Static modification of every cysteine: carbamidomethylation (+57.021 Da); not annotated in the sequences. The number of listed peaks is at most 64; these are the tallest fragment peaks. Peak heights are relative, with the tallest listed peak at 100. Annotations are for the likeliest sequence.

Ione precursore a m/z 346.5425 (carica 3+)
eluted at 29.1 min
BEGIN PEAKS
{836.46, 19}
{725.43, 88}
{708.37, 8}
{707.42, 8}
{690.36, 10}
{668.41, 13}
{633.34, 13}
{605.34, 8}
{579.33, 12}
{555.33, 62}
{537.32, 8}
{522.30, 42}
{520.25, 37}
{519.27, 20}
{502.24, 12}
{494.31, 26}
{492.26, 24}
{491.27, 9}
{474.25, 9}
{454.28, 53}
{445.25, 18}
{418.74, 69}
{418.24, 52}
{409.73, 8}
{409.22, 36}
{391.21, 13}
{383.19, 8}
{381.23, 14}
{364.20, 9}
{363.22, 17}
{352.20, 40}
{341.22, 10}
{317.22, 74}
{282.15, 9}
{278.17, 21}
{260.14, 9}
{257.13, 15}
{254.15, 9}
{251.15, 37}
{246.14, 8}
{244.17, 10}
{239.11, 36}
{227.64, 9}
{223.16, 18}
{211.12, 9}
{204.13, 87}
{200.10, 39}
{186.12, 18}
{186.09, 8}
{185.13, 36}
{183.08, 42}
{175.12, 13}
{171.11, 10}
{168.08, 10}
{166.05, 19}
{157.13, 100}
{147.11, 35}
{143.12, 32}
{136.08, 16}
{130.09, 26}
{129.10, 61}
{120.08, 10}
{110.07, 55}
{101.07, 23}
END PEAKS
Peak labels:
157.13  a2
725.43  y7
204.13  y2
317.22  y3
418.74  y8-NH3++
555.33  y5
129.10  y1-H2O
110.07  imm H
454.28  y4
418.24  y8-H2O++
352.20  b4-H2O
200.10  int. AQ
251.15  int. HL
409.22  int. GLTH
185.13  b2
239.11  int. TH
147.11  y1
143.12  int. GL-CO
130.09  y1-NH3
101.07  imm Q
278.17  y5++
836.46  y8-NH3
186.12  y2-H2O
223.16  int. HL-CO
363.22  y7++
257.13  int. AQG
668.41  y6
171.11  int. GL
227.64  y4++
211.12  int. TH-CO
537.32  y5-H2O
707.42  y7-H2O
186.09  int. QG
Possible identities: {"LAQGLTHLGK": "confident"}
Mods: none
Intensity explained: 72%
Bonds covered: 8 of 9
Precursor neutral mass: 1036.606 Da
Order taken from the database: L1-A2

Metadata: This one is from Cricetulus griseus. The sample: strain: CHO-K1GS (non-antibody producing); material: cell pellet; medium: CD FortiCHO with 4 mM L-glutamine; treatment: cycloheximide before harvest; dose: 100 µg/ml for 5 min; time: 96 h (exponential phase). Proteins were digested with trypsin. Acquisition: HCD on Orbitrap Eclipse.